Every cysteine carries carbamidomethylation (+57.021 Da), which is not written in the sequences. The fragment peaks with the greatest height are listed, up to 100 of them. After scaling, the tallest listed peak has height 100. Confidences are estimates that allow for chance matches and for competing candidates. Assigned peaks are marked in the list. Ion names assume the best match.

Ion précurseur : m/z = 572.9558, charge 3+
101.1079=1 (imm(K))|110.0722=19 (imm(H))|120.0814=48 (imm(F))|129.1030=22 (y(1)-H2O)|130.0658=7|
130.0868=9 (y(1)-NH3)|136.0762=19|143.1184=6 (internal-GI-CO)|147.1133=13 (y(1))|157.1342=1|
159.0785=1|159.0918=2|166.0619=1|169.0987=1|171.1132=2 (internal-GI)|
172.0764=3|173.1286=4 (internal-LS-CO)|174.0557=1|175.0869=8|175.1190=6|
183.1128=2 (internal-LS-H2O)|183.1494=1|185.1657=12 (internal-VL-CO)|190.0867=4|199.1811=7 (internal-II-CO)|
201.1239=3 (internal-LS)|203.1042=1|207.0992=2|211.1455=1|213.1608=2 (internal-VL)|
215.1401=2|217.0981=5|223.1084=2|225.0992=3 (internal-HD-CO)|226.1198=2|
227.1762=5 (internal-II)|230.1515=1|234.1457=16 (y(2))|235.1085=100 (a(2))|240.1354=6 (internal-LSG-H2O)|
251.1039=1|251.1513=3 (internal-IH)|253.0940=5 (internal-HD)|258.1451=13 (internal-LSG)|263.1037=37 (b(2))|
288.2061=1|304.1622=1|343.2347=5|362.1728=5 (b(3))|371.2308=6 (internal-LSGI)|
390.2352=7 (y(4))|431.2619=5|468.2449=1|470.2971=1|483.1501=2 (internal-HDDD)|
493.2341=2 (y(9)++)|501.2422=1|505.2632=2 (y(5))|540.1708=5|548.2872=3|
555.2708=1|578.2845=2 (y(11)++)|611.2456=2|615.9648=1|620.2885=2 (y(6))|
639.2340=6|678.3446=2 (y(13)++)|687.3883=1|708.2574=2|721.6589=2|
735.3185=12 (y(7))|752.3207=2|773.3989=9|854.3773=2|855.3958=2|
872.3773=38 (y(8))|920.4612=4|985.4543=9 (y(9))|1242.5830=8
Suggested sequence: DFVLSGIIHDDDGVSK - high
Modified residues: none; Calculated mass: 1715.8366 Da; Precursor error: +5.2 ppm; Matched intensity: 75%; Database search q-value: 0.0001; Observed mass: 1715.846 Da

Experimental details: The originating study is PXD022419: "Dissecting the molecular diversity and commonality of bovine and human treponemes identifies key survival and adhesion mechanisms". Experimental condition: organism: Treponema sp. T19; material: cell pellet. The proteins had been digested by trypsin. The data come from Q Exactive.